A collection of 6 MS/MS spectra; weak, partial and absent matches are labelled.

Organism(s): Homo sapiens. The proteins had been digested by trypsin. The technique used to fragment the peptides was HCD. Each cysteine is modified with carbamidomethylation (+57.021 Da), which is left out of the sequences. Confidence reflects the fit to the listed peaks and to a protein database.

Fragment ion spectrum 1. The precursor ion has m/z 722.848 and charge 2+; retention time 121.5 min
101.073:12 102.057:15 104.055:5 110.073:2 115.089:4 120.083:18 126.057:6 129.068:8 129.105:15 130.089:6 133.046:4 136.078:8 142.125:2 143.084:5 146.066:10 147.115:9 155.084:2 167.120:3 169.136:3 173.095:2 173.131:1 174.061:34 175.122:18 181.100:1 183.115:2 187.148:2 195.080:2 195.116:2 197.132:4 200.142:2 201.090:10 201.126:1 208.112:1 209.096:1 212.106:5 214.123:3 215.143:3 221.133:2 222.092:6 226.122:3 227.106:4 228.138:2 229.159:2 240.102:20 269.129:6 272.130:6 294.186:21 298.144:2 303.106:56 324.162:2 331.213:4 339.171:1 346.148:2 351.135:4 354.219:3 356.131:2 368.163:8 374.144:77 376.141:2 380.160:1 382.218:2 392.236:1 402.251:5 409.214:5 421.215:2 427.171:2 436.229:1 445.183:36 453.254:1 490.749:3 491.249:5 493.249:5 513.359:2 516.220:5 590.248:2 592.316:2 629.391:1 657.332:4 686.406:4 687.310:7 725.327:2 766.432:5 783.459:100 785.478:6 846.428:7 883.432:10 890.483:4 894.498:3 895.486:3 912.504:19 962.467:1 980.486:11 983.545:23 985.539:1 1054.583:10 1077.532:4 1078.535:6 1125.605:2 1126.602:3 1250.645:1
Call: [Carbamyl]-M[Oxidation]EAAAEPGNLAGVR
Chance of being right: 0.99
Annotation: {"y8": 783.459, "y10": 983.545, "y9": 912.504, "y1": 175.122, "imm E": 102.057, "y11": 1054.583, "int PGN": 269.129, "int EAA": 272.130, "y8-NH3": 766.432, "imm M": 104.055, "y4": 402.251, "y3": 331.213, "y7": 686.406, "y9-NH3": 895.486, "int AAA": 214.123, "y9-H2O": 894.498, "int AGV": 228.138, "y12": 1125.605, "int AEP": 298.144, "y8++": 392.236, "int PGNLA": 453.254, "y6": 629.391}

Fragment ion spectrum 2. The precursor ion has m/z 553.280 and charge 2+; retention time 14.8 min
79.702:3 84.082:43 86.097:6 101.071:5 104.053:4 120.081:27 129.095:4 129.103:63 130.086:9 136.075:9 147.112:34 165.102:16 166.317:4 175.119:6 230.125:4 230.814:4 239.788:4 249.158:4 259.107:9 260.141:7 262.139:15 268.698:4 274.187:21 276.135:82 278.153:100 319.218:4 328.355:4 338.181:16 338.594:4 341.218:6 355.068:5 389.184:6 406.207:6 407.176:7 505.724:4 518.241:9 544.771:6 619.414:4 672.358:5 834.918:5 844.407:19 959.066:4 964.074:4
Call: FNQYFKMK
Chance of being right: 0.35
Other candidates: FQNYFKMK - 0.20; RVSISEGDDK - 0.10
Annotation (first sequence): {"y2": 278.153, "y1-H2O": 129.103, "imm K-NH3": 84.082, "y1": 147.112, "imm F": 120.081, "imm Y": 136.075, "y1-NH3": 130.086, "y2-H2O": 260.141, "p-NH3++": 544.771, "imm Q": 101.071, "imm M": 104.053}

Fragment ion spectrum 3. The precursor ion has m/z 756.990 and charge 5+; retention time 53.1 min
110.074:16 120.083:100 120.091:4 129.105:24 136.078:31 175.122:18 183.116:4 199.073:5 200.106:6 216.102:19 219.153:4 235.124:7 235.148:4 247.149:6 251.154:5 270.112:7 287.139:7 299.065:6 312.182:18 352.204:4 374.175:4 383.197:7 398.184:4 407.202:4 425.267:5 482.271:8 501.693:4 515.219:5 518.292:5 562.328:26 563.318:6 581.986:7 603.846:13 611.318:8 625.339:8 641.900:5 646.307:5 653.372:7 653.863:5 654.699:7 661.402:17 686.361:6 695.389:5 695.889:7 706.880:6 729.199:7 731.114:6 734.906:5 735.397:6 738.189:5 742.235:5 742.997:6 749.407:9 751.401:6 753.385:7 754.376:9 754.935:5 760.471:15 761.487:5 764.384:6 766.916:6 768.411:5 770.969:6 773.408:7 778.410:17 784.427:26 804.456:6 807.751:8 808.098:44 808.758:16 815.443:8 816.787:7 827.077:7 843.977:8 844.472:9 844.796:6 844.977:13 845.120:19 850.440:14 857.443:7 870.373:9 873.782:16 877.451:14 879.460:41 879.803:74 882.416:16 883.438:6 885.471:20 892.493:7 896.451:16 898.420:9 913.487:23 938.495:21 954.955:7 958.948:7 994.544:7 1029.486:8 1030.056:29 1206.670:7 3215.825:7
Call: CKPGDLVEFVSQAQYPHWAVYVGNFQVVHLHR
Chance of being right: 0.90
Annotation: {"imm F": 120.083, "y22+++": 879.460, "imm Y": 136.078, "y17++": 1030.056, "y13++": 784.427, "y4": 562.328, "y2": 312.182, "y1": 175.122, "y5": 661.402, "imm H": 110.074, "b8-NH3": 882.416, "y6": 760.471, "y21+++": 850.440, "y10++": 603.846, "int PHWAVY": 754.376, "y20+++": 807.751, "b9-NH3": 1029.486, "int PGDLV": 482.271, "int PGD": 270.112, "y11++": 653.372, "y10": 1206.670, "int SQA": 287.139, "int PGDL": 383.197, "p-H2O^5": 753.385, "y16+++": 654.699, "y3": 425.267, "y12++": 734.906}

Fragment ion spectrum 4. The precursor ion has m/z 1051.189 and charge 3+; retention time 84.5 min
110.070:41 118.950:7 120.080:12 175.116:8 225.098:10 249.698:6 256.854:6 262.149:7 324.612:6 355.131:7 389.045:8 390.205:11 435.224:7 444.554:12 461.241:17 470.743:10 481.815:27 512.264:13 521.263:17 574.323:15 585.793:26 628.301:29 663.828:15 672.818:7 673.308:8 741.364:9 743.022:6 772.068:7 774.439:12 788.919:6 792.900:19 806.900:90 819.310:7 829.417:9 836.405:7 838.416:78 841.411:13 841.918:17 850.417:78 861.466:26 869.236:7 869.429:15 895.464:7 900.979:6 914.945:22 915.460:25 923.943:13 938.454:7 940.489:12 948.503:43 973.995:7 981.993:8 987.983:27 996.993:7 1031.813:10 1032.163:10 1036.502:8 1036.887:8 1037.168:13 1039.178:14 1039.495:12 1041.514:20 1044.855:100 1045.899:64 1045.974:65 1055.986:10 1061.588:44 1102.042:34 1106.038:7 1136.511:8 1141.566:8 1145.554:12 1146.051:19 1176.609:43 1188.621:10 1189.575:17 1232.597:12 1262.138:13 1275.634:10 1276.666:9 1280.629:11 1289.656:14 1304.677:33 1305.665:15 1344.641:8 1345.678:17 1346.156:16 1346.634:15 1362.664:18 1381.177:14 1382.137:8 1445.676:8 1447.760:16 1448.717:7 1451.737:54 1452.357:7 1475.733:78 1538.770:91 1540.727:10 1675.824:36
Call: RQVEDLQATFSSIHSFQDLSSSILAQSR selected as M+1
Chance of being right: 0.90
Annotation: {"p-H2O+++": 1044.855, "y14": 1538.770, "b14++": 806.900, "y15++": 838.416, "b13": 1475.733, "b15++": 850.417, "y13": 1451.737, "y10": 1061.588, "y11": 1176.609, "y9": 948.503, "imm H": 110.070, "y15": 1675.824, "b19++": 1102.042, "y12": 1304.677, "b5": 628.301, "b17++": 987.983, "b10-H2O++": 585.793, "y8": 861.466, "b16-H2O++": 914.945, "b9": 1041.514, "b20++ M+1": 1146.051, "b12": 1362.664, "b9++": 521.263, "b24++": 1345.678, "b15-NH3++": 841.918, "y4": 461.241, "b7": 869.429, "y5": 574.323, "b25++": 1381.177, "b16++": 923.943, "y23++": 1262.138, "b15-H2O++": 841.411, "b9-H2O++": 512.264, "y7": 774.439, "b8": 940.489, "imm F": 120.080, "b22++": 1232.597, "b20++": 1145.554, "b23-NH3++": 1280.629, "y3": 390.205, "int HS": 225.098, "b11": 1275.634, "b8++": 470.743, "y15-H2O++": 829.417, "b12-H2O": 1344.641, "y1": 175.116, "b18-H2O++": 1036.502, "y18++": 981.993, "b12-NH3++": 673.308, "y21++": 1141.566, "y20++": 1106.038, "y2": 262.149, "b7++": 435.224, "b12-H2O++": 672.818}

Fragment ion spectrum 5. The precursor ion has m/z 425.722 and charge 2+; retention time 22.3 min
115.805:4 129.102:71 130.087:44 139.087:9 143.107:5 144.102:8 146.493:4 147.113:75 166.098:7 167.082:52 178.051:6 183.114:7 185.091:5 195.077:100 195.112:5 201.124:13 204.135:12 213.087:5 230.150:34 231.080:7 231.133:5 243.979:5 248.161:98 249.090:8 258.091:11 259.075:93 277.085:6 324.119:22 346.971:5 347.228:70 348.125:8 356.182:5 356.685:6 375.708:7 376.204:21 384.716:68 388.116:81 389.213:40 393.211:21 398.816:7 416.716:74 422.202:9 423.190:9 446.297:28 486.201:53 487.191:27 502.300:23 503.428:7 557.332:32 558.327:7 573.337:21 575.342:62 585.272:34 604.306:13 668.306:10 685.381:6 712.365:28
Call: QM[Oxidation]EVVTK
Chance of being right: 0.99
Annotation: {"y2": 248.161, "b2-NH3": 259.075, "b3-NH3": 388.116, "y1": 147.113, "p-H2O++": 416.716, "y1-H2O": 129.102, "y3": 347.228, "y5": 575.342, "b4-H2O": 486.201, "y1-NH3": 130.087, "y2-H2O": 230.150, "b5-H2O": 585.272, "y5-H2O": 557.332, "y4": 446.297, "b4-NH3": 487.191, "int VT": 201.124, "b2-H2O": 258.091, "int M[Oxidation]E-CO": 249.090, "int VT-H2O": 183.114, "int M[Oxidation]E": 277.085, "y2-NH3": 231.133}

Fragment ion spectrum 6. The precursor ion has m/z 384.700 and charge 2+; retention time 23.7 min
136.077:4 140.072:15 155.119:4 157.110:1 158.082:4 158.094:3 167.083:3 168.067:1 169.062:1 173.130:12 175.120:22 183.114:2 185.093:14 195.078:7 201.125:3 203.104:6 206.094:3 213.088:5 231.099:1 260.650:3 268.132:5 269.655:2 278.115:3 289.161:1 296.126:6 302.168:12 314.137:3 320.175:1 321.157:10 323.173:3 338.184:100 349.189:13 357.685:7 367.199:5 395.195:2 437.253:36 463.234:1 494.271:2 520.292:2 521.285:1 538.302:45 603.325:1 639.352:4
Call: ETTVYR
Chance of being right: 0.99
Annotation: {"y2": 338.184, "y4": 538.302, "y3": 437.253, "y1": 175.120, "int TV-CO": 173.130, "y2-NH3": 321.157, "a2": 203.104, "b2-H2O": 213.088, "imm Y": 136.077, "y5": 639.352, "b3-H2O": 314.137, "int TV": 201.125, "y1-NH3": 158.094, "y4-H2O++": 260.650, "y4++": 269.655, "y4-H2O": 520.292, "int TV-H2O": 183.114, "b2": 231.099, "y5++": 320.175, "y1-H2O": 157.110}